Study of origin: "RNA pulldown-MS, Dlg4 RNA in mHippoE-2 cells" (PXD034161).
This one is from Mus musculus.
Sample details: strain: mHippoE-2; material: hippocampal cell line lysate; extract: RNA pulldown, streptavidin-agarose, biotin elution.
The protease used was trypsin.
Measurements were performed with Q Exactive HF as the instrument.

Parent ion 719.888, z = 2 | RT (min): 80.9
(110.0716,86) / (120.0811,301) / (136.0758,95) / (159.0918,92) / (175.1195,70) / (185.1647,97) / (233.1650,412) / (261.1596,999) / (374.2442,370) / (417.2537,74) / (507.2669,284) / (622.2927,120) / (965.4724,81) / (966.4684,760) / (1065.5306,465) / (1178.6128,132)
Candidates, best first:
1. LFLVGSSLN[+0.9840]GFGAR (prob. 90%)
PTMs: deamidation on N9
Formula: C66H103N17O19
Intensity explained: 88%
Bond coverage: 6 of 13
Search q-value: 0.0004
Species: Mus musculus
Observed mass: 1437.761 Da
What each peak is: 261.1596 [b2], 966.4684 [y10], 1065.5306 [y11], 233.1650 [a2], 374.2442 [b3], 120.0811 [F immonium], 507.2669 [y5], 1178.6128 [y12], 622.2927 [y6], 175.1195 [y1]